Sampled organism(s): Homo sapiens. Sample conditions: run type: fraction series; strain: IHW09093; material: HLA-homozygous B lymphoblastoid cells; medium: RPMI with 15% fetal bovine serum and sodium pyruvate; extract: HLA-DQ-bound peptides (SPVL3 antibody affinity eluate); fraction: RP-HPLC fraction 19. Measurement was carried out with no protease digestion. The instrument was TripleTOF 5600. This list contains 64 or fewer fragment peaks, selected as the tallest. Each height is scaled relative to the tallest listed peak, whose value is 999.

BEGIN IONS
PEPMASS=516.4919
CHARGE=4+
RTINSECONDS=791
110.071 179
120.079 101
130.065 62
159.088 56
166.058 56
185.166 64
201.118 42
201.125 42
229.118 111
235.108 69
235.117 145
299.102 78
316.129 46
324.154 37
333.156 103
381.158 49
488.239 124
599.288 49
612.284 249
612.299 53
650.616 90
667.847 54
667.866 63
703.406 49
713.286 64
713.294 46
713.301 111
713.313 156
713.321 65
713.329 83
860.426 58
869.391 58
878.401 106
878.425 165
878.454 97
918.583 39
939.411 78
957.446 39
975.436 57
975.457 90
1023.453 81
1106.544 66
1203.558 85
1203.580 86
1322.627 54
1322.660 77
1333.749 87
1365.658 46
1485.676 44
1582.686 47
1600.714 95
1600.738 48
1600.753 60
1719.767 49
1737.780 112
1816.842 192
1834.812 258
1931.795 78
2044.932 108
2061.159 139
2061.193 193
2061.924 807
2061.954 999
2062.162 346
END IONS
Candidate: IDPHTQREEPFNEHWQ
Assignment confidence: 99%
Theoretical neutral mass: 2061.9293 Da
Precursor error: +4.4 ppm
Organism: Homo sapiens
Annotated peaks:
| m/z | ion |
|---|---|
| 110.071 | Imm-H |
| 120.079 | Imm-F |
| 201.125 | a2 |
| 229.118 | b2 |
| 316.129 | y2-NH3 |
| 333.156 | y2 |
| 381.158 | internal NEH |
| 612.284 | y14^3 |
| 650.616 | y15^3 |
| 713.301 | y5 |
| 869.391 | y13^2 |
| 939.411 | y7-H2O |
| 975.436 | y15^2 |
| 1106.544 | b9 |
| 1203.580 | b10 |
| 1582.686 | y12-H2O |
| 1600.714 | y12 |
| 1719.767 | y13-H2O |
| 1737.780 | y13 |
| 1816.842 | y14-H2O |
| 1834.812 | y14 |